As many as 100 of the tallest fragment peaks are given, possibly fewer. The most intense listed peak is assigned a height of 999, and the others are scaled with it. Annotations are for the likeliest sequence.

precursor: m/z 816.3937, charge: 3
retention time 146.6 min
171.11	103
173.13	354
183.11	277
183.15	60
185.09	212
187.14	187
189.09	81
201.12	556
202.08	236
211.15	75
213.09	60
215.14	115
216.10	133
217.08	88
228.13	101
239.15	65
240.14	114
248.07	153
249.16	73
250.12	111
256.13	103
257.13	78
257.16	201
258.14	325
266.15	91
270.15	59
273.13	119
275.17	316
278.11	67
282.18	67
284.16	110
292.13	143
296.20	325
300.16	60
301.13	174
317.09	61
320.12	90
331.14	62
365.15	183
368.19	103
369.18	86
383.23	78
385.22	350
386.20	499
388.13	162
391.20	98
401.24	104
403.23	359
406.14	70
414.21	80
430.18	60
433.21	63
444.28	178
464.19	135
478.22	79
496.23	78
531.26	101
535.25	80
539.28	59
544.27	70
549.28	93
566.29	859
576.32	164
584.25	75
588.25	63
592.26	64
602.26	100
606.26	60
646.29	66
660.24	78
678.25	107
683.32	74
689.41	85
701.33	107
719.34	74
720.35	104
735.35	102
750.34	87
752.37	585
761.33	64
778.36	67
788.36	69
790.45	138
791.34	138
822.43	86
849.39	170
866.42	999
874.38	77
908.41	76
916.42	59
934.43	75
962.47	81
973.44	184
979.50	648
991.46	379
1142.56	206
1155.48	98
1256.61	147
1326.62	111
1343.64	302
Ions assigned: 171.11: int GI | 173.13: a2 | 183.11: b2-H2O | 187.14: int TI-CO | 201.12: b2 | 202.08: int SN | 215.14: int TI | 216.10: int SQ | 228.13: int LN | 248.07: int SC[+57.0215] | 250.12: int NY-CO | 257.13: int QQ | 257.16: y2-H2O | 258.14: y2-NH3 | 273.13: int NW-CO | 275.17: y2 | 278.11: int NY | 292.13: int YQ | 296.20: b3-H2O | 301.13: int NW | 365.15: int SNY | 383.23: b4-H2O | 385.22: y3-H2O | 386.20: y3-NH3 | 391.20: int NYL | 401.24: b4 | 403.23: y3 | 406.14: int SC[+57.0215]SA | 414.21: int LNW | 464.19: int NWY | 566.29: y4 | 701.33: b7-H2O | 719.34: b7 | 720.35: y11-NH3^2 | 735.35: y5-NH3 | 752.37: y5 | 788.36: b8-H2O | 849.39: y6-NH3 | 866.42: y6 | 916.42: b9-H2O | 934.43: b9 | 962.47: y7-NH3 | 973.44: b10-H2O | 979.50: y7 | 991.46: b10 | 1142.56: y8 | 1256.61: y9 | 1326.62: y10-NH3 | 1343.64: y10
Best match: VTISC[+57.0215]SASQGISNYLNWYQQK
Confidence: 99%
Close rivals: n/a
Mods: carbamidomethylation on C5
Theoretical neutral mass: 2446.1587 Da
Mass error: +0.2 ppm
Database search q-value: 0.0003
Precursor neutral mass: 2446.159 Da
Stretches of unproven order: V1-T2, I3-S4, C5-A7, S8-Q9, Q20-K21

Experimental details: Cleavage enzyme: trypsin. The measurements used Q Exactive HF as the mass spectrometer and HCD for fragmentation.